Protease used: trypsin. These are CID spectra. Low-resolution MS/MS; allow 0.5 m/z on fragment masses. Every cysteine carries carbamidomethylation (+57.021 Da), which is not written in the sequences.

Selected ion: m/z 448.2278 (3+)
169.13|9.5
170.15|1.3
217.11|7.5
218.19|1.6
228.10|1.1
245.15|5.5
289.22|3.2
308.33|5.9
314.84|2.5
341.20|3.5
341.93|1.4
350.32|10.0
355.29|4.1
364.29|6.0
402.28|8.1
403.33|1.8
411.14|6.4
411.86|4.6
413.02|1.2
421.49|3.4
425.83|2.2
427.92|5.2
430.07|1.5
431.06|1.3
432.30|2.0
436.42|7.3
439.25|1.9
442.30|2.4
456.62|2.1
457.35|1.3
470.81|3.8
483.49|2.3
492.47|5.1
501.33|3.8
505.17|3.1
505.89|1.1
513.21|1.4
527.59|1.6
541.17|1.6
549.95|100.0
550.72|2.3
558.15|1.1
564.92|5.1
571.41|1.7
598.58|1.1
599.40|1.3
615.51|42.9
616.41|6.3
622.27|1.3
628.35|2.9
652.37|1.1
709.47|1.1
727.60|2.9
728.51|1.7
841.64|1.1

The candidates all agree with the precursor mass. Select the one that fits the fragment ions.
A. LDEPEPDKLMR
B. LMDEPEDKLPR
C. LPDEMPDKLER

Final answer: B, LMDEPEDKLPR. Matching the b and y ions to the spectrum gives 2 for A, 8 for B and 1 for C.

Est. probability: 99%
Identified fragments:
- a2, 217.11
- b2, 245.15
- y5^2, 314.84
- y7^2, 427.92
- y8^2, 492.47
- y9^2, 549.95
- y10^2, 615.51
- y5, 628.35